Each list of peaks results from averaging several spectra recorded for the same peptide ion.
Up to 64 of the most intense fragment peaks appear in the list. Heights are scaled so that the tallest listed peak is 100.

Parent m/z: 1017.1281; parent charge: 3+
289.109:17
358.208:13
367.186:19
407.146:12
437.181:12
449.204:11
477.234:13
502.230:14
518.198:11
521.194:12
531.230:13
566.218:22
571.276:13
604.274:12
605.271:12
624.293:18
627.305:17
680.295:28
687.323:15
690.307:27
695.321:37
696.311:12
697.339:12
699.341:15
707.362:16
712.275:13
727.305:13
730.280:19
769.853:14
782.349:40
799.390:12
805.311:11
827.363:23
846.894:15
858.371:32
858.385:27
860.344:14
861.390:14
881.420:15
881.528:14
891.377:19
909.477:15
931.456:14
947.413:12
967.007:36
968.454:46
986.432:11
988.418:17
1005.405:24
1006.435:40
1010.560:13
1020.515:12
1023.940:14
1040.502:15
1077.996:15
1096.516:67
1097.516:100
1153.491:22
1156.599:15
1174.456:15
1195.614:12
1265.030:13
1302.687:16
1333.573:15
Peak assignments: y3 at 367.186 | y5 at 624.293 | y6 at 695.321 | y7 at 782.349 | y8 at 881.420 | y9 at 968.454 | y11 at 1096.516 | y12 at 1195.614 | b5 at 604.274 | b8 at 1006.435 | b9 at 1153.491 | y4-H2O at 477.234 | y15-NH3 2+ at 690.307 | y22-H2O 2+ at 1077.996 | b7-NH3 at 860.344 | b8-H2O at 988.418 | internal SGSG at 289.109 | internal IDSW at 502.230
First choice: N(deam)YPIDSWEFGNELSGSGVGASVSAEQYGK - 0.75; NYPIDSWEFGN(deam)ELSGSGVGASVSAEQYGK - 0.15
These differ only in where the modification sits.

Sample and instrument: Source organism: Zea mays. How were the ions fragmented? By CID.